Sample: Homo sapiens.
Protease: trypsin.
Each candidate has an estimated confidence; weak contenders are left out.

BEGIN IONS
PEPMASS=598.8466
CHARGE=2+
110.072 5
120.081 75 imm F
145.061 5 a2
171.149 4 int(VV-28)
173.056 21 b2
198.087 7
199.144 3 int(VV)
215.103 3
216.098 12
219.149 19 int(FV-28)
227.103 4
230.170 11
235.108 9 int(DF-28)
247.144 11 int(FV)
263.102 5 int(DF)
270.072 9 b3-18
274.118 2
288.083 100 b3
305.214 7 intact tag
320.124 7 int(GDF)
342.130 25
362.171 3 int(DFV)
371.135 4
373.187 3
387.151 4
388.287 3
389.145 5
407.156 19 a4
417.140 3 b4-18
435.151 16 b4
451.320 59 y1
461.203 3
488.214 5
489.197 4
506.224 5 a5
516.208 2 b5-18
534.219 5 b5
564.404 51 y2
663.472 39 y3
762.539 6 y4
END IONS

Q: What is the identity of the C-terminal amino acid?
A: Lysine, K.

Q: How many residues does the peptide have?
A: 8 residues in total.

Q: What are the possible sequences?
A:
1. DGDFVVLK(tmtpro), 99%

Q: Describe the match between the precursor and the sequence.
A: Using the theoretical m/z of 598.8459, one obtains an error of +1.1 ppm.

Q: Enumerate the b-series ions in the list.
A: b2, b3, b4 and b5.

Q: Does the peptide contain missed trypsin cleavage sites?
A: No missed cleavages.